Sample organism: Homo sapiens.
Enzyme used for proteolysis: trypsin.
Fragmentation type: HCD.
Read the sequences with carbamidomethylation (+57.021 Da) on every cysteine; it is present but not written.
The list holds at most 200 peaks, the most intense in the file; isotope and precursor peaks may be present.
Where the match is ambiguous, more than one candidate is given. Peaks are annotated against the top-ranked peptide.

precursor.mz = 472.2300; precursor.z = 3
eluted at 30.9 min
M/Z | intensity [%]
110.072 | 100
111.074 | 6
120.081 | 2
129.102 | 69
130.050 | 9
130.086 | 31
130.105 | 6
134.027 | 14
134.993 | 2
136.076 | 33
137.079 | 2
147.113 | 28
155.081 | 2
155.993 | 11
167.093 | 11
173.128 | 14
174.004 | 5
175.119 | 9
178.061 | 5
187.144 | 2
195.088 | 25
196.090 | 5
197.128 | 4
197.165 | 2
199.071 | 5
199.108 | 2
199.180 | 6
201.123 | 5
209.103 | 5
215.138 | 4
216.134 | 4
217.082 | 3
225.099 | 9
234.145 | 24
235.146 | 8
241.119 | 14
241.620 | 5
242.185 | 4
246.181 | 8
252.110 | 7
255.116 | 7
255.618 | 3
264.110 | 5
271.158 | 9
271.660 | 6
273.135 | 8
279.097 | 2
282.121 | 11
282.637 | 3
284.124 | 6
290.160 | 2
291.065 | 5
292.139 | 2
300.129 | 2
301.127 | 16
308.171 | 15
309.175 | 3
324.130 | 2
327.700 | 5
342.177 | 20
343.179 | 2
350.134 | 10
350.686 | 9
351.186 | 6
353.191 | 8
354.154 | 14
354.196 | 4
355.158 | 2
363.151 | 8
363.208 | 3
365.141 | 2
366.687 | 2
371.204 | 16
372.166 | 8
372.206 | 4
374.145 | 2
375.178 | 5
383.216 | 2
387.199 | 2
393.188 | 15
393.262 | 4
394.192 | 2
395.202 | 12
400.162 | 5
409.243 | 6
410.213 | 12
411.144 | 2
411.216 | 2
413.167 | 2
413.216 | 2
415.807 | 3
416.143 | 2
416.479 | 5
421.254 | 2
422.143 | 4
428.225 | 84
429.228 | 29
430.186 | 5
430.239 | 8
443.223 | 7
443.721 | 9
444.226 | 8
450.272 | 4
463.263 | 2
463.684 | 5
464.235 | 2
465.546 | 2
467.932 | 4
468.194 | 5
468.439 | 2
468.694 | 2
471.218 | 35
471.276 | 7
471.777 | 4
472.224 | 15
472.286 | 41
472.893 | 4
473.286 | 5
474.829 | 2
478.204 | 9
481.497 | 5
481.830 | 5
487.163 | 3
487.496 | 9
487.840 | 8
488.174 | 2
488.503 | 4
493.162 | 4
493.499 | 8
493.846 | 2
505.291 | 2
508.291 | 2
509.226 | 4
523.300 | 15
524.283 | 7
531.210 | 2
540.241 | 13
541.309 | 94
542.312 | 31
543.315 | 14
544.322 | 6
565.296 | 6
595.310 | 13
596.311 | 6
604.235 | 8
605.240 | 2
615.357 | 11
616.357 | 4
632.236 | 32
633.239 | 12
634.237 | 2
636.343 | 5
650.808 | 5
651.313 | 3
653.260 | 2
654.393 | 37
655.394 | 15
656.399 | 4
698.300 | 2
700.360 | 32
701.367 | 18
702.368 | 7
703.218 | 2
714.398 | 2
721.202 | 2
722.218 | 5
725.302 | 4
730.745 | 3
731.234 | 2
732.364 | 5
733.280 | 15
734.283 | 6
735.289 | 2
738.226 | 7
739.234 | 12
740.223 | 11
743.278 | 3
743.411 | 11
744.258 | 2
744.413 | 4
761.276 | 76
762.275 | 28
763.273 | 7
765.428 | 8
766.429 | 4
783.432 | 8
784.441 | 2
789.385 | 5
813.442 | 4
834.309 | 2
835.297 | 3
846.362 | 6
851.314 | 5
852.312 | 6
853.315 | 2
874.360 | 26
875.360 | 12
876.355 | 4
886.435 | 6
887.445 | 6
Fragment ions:
  147.113 y1
  234.145 y2
  371.204 y3
  428.225 y4
  541.309 y5
  271.158 y5 2+
  654.393 y6
  327.700 y6 2+
  783.432 y7
  632.236 b5
  761.276 b6
  874.360 b7
  129.102 y1-H2O
  130.086 y1-NH3
  216.134 y2-H2O
  353.191 y3-H2O
  410.213 y4-H2O
  523.300 y5-H2O
  524.283 y5-NH3
  765.428 y7-H2O
  383.216 y7-H2O 2+
  604.235 a5
  733.280 a6
  846.362 a7
  472.224 precursor 3+
  167.093 int. GH-CO
  195.088 int. GH
  225.099 int. HS
  264.110 int. GHS-H2O
  282.121 int. GHS
  308.171 int. LGH
  395.202 int. LGHS
  421.254 int. LLGH
  110.072 immonium H
  111.074 immonium H M+1
  130.105 y1-H2O M+1
  196.090 int. GH M+1
  235.146 y2 M+1
  271.660 y5 2+ M+1
  309.175 int. LGH M+1
  354.196 y3-H2O M+1
  372.206 y3 M+1
  411.216 y4-H2O M+1
  429.228 y4 M+1
  542.312 y5 M+1
  543.315 y5 M+2
  544.322 y5 M+3
  605.240 a5 M+1
  633.239 b5 M+1
  634.237 b5 M+2
  655.394 y6 M+1
  656.399 y6 M+2
  734.283 a6 M+1
  735.289 a6 M+2
  762.275 b6 M+1
  763.273 b6 M+2
  766.429 y7-H2O M+1
  784.441 y7 M+1
  875.360 b7 M+1
Assignment: (ac)-KGDECELLGHSK (0.90)
Mods: acetylation on the N-terminus | Calculated mass: 1413.6558 Da | Backbone bonds with an ion: 7 of 11 | Organism: Homo sapiens | Precursor neutral mass: 1413.668 Da